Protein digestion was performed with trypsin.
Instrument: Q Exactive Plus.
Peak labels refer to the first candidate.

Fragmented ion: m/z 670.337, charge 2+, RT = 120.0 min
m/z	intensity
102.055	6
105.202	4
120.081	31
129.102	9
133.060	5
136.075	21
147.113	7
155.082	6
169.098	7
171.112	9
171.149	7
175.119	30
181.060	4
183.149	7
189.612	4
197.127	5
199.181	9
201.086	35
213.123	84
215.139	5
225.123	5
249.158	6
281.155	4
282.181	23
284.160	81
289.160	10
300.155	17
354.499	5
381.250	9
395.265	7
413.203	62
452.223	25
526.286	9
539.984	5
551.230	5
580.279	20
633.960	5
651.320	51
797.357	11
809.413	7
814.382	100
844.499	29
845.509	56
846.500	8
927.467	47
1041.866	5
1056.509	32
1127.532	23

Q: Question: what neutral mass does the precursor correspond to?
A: Mass (neutral) 1338.659 Da, computed as (m/z − 1.00728) × 2.

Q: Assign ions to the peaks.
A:
* 175.119 = y1 +R
* 289.160 = y2 +N
* 452.223 = y3 +Y
* 580.279 = y4 +Q
* 651.320 = y5 +A
* 814.382 = y6 +Y
* 927.467 = y7 +L
* 1056.509 = y8 +E
* 213.123 = b2 +[Acetyl]-AV
* 284.160 = b3 +A
* 413.203 = b4 +E
* 526.286 = b5 +L
* 797.357 = y6-NH3
* 171.112 = VA internal
* 201.086 = AE internal
* 300.155 = VAE internal
* 102.055 = immonium E
* 136.075 = immonium Y

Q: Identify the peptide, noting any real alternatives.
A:
#1 [Acetyl]-AVAELYAQYNR, 99%

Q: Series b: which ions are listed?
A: b2, b3, b4 and b5.

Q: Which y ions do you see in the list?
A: y1, y2, y3, y4, y5, y6, y7 and y8.